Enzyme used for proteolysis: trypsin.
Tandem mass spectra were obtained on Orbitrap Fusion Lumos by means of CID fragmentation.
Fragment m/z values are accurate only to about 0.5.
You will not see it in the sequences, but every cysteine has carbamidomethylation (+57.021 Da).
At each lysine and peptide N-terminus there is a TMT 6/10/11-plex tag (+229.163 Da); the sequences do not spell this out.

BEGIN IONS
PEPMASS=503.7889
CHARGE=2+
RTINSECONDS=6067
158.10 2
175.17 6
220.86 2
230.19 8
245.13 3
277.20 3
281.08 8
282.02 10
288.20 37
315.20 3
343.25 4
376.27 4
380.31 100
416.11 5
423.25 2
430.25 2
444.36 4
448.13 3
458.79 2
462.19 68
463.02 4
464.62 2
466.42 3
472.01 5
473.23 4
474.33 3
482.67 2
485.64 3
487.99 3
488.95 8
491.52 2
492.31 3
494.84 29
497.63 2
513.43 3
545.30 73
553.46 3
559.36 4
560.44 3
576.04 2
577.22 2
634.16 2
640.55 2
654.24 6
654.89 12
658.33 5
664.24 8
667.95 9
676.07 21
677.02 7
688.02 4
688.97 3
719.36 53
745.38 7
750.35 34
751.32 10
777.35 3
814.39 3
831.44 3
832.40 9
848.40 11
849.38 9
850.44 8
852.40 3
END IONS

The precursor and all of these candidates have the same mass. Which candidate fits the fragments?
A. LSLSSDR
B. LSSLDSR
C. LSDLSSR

C, sequence LSDLSSR. b and y ions matched to peaks: 7 for A, 7 for B and 10 for C.

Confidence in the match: 0.98
Labelled peaks: 545.30 b3 | 462.19 y4 | 494.84 p-18^2 | 832.40 b6 | 664.24 y6 | 745.38 b5 | 175.17 y1 | 658.33 b4 | 343.25 b1 | 463.02 y4 isotope | 814.39 b6-18 | 315.20 a1 | 577.22 y5 | 430.25 b2